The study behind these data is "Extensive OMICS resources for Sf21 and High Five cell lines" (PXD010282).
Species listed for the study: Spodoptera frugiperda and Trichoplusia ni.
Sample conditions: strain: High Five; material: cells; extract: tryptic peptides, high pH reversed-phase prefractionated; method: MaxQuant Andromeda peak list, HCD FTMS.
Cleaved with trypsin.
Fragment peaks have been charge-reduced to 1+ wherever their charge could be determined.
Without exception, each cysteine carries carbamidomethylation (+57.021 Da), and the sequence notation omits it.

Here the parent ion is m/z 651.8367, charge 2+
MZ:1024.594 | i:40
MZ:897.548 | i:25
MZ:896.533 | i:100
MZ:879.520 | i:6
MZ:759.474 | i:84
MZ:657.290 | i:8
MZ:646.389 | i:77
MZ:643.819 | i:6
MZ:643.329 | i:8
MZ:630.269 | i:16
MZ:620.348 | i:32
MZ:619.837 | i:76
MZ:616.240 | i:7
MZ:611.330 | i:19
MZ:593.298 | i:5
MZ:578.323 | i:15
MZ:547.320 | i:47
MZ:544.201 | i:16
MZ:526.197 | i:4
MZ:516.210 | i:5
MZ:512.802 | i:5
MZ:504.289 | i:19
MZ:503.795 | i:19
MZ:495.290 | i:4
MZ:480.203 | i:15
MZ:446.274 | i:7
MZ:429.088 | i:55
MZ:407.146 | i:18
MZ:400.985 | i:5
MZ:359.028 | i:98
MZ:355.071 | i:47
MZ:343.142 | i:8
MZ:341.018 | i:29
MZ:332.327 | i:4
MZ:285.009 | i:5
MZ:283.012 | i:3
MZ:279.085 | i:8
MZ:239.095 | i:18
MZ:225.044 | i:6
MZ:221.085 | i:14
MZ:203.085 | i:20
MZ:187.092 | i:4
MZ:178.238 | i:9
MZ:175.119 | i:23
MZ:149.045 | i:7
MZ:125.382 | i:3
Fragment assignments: y1 +R = 175.119; y4 +SAL = 446.274; y5 +T = 547.320; y6 +V = 646.389; y7 +L = 759.474; y8 +H = 896.533; y9 +Q = 1024.594; y9(2+) = 512.802; y10(2+) +M = 578.323; b2 +M[+15.9949]M = 279.085; b3 +Q = 407.146; b4 +H = 544.201; b5 +L = 657.290; y8-NH3 = 879.520; y9-H2O(2+) = 503.795; y9-NH3(2+) = 504.289; b3-CH4SO = 343.142; b4-CH4SO = 480.203; b4-H2O = 526.197; a4 = 516.210; precursor-CH4SO(2+) = 619.837; precursor-NH3(2+) = 643.329
Interpretation: M[+15.9949]MQHLVTSALR [probable, 90%]; MM[+15.9949]QHLVTSALR [outside chance, 10%]
These differ only in where the modification sits.
Mods: oxidation on M1; Molecular formula: C54H95N17O16S2; Calculated mass: 1301.6584 Da; Precursor mass error: +0.3 ppm; Intensity explained: 58%; Bond coverage: 8 of 10; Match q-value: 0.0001; Protein: ER membrane protein complex subunit 8/9 homolog (LOC113498052, A0A7E5VZJ6); Residues: 127-137; Order not shown by the fragments: S8-L10